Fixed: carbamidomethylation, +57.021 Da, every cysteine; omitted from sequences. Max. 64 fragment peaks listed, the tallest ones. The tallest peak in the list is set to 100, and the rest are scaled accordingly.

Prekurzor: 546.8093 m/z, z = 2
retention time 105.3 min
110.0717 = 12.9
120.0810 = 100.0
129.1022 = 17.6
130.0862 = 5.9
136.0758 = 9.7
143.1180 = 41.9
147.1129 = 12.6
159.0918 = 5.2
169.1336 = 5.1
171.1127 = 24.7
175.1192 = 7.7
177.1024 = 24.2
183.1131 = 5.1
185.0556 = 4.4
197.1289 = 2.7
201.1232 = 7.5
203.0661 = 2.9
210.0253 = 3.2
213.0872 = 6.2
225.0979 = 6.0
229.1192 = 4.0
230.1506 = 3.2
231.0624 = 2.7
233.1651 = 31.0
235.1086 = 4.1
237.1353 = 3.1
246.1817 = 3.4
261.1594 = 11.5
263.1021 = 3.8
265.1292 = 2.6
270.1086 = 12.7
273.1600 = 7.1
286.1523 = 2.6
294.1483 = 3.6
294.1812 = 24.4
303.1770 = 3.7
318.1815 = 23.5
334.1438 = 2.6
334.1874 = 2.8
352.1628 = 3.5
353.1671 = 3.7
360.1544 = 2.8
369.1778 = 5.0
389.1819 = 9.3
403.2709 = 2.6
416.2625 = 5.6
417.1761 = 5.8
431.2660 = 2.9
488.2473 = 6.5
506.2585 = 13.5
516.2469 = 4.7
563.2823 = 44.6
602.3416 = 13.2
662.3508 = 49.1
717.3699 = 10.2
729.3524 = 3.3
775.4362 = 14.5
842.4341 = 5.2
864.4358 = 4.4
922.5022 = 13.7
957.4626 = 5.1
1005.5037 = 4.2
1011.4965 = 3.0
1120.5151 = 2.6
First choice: AVFIVGPDFK
Estimated confidence: firm, 99%
Mods: none
Molecular formula: C54H81N11O13
Calculated monoisotopic mass: 1091.6015 Da
Precursor mass error: +2.3 ppm
Backbone bonds with an ion: 7 of 9
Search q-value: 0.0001
Source protein: Thioredoxin domain-containing protein (DPMN_148507, A0A9D4F9Z3)
Residues: 134-143
Precursor neutral mass: 1091.604 Da
Order not shown by the fragments: A1-V2, P7-D8
Labelled peaks:
imm. F: 120.0810
y1-H2O: 129.1022
y1-NH3: 130.0862
a2: 143.1180
y1: 147.1129
b2: 171.1127
internal-PD: 213.0872
internal-FI-CO: 233.1651
internal-DF-CO: 235.1086
internal-FI: 261.1594
internal-DF: 263.1021
internal-GPD: 270.1086
y2: 294.1812
b3: 318.1815
internal-PDF: 360.1544
internal-VGPD: 369.1778
a4: 403.2709
internal-GPDF: 417.1761
b4: 431.2660
y4-H2O: 488.2473
y4: 506.2585
y5: 563.2823
y6: 662.3508
y7: 775.4362
y8: 922.5022

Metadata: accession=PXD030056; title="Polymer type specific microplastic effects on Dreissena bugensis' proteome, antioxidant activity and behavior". The analysed material came from Dreissena rostriformis bugensis. Conditions of this sample: material: digestive gland. enzyme=trypsin. The spectra were recorded on Q Exactive HF-X.